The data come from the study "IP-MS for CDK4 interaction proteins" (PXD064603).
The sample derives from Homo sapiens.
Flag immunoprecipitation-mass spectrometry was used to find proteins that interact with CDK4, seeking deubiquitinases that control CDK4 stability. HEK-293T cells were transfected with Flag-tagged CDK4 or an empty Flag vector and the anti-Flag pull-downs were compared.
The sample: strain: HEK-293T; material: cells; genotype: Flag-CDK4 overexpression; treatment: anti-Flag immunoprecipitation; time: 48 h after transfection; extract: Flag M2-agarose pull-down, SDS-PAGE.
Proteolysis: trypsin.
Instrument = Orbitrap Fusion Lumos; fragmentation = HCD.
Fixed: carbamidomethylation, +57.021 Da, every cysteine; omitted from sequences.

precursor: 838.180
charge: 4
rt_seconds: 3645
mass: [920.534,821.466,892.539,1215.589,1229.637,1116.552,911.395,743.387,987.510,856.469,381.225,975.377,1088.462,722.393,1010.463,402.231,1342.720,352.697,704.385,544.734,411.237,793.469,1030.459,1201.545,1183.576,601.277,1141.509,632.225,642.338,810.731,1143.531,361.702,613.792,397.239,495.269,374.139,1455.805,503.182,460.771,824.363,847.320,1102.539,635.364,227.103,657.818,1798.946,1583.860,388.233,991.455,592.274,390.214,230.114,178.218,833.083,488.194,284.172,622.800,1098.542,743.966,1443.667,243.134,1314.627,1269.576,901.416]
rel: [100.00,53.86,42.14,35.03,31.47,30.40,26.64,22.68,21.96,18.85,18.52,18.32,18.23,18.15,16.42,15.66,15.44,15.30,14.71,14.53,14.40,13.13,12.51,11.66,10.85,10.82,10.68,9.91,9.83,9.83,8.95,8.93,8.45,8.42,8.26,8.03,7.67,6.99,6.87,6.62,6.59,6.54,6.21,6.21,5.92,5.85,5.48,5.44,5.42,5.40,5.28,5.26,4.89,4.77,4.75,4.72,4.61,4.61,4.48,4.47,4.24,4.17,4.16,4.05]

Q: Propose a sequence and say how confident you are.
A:
  GPRPVQSVVPEM[+15.9949]EESGAQLLLEMLTFNPHK (confidence 99%)

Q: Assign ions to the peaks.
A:
m/z 920.534: b9
m/z 821.466: b8
m/z 892.539: a9
m/z 1215.589: y21^2
m/z 1229.637: y10
m/z 1116.552: y9
m/z 743.387: y6
m/z 987.510: y8
m/z 856.469: y7
m/z 381.225: y3
m/z 722.393: b7
m/z 402.231: b8-H2O^2
m/z 1342.720: y11
m/z 352.697: b7-H2O^2
m/z 704.385: b7-H2O
m/z 411.237: b8^2
m/z 793.469: a8
m/z 632.225: internal PEM[+15.9949]EE
m/z 642.338: y5
m/z 810.731: y21^3
m/z 361.702: b7^2
m/z 495.269: y4
m/z 374.139: internal PEM[+15.9949]
m/z 1455.805: y12
m/z 503.182: internal PEM[+15.9949]E
m/z 460.771: b9^2
m/z 1102.539: y19^2
m/z 635.364: b6
m/z 227.103: internal PE
m/z 1798.946: y16
m/z 1583.860: y13
m/z 284.172: y2
m/z 1098.542: y9-H2O
m/z 243.134: internal LE

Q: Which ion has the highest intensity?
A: The signal at m/z 920.534 corresponds to b9, namely the first 9 residues (GPRPVQSVV), charge 1+.